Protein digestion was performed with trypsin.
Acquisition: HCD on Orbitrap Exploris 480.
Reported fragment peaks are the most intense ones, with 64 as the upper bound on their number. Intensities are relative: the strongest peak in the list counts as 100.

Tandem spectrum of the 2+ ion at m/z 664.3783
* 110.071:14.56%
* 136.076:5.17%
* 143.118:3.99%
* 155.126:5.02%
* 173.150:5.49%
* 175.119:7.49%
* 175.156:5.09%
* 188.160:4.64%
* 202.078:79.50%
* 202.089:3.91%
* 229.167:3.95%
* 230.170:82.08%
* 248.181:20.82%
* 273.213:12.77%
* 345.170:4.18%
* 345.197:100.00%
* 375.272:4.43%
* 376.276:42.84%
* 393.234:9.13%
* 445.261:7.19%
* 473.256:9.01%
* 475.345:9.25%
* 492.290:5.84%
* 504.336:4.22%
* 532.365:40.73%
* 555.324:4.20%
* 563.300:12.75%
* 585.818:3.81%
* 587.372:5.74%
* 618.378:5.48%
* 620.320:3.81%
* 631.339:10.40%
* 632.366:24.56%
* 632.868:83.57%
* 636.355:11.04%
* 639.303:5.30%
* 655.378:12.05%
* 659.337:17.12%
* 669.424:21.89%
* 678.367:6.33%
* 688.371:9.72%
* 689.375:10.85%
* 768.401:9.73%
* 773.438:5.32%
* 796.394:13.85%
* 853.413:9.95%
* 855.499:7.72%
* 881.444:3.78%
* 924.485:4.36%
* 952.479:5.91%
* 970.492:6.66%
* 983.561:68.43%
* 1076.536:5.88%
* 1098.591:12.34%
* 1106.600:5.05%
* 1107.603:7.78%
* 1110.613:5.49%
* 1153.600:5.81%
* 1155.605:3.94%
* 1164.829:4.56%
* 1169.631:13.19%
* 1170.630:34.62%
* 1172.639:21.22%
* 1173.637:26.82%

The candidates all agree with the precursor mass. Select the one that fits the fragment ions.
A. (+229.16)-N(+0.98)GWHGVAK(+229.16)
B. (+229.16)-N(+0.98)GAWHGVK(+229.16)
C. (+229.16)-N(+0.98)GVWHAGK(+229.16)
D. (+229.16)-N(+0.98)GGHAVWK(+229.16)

Answer: B
Matched b and y ions by option: 6 for A, 12 for B, 6 for C and 5 for D.

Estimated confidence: 99%
Explained peaks: 110.071 = immonium H, 230.170 = whole tag, 345.197 = b_1, 376.276 = y_1, 445.261 = a_3, 473.256 = b_3, 475.345 = y_2, 532.365 = y_3, 631.339 = a_4, 655.378 = precursor-H2O++, 659.337 = b_4, 669.424 = y_4, 768.401 = a_5, 796.394 = b_5, 853.413 = b_6, 855.499 = y_5, 924.485 = a_7, 952.479 = b_7, 983.561 = y_7